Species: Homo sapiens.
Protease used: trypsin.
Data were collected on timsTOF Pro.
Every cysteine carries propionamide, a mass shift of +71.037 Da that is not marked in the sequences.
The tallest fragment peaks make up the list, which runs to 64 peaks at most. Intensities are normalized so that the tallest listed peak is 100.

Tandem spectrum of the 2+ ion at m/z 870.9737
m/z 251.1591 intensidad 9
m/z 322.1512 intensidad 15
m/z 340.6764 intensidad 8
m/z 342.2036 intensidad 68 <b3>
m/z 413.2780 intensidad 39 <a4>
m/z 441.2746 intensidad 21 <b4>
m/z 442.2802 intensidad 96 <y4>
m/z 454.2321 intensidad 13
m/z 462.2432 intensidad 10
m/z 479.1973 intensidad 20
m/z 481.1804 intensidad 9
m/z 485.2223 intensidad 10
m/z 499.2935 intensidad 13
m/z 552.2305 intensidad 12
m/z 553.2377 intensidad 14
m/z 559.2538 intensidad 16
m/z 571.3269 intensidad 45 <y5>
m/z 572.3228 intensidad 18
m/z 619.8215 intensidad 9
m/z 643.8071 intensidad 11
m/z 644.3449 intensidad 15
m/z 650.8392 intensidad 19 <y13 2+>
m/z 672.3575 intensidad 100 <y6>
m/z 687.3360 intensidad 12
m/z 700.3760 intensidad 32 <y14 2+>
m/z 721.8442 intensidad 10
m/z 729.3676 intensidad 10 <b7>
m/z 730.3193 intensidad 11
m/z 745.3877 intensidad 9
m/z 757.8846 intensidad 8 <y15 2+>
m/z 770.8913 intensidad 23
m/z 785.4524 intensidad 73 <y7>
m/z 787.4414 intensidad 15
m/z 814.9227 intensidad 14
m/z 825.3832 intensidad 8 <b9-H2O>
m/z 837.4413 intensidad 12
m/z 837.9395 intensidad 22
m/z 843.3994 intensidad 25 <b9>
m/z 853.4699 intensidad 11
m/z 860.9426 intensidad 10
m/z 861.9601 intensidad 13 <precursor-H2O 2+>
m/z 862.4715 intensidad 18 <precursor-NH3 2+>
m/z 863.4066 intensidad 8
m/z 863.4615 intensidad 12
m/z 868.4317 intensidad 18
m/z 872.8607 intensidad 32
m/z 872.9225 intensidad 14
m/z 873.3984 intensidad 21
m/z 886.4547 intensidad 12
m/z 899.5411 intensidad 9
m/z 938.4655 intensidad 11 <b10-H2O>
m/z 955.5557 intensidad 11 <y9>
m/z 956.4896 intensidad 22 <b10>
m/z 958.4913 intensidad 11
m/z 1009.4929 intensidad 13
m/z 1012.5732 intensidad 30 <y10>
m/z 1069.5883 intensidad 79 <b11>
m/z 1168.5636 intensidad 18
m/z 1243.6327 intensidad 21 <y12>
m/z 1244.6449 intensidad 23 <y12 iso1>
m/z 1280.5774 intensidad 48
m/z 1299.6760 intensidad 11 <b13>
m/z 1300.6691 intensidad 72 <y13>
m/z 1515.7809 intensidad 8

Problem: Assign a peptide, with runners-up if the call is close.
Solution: ILDVGCGGGLLTEPLGR
Estimated confidence: secure, 99%

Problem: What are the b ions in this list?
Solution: b3, b4, b7, b9, b10, b11 and b13.

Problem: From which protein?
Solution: Ubiquinone biosynthesis O-methyltransferase, mitochondrial (COQ3, Q9NZJ6), residues 150 to 166.

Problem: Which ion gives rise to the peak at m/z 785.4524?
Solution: The ion y7 gives the peak at m/z 785.4524; it corresponds to the last 7 residues (LTEPLGR), charge 1+.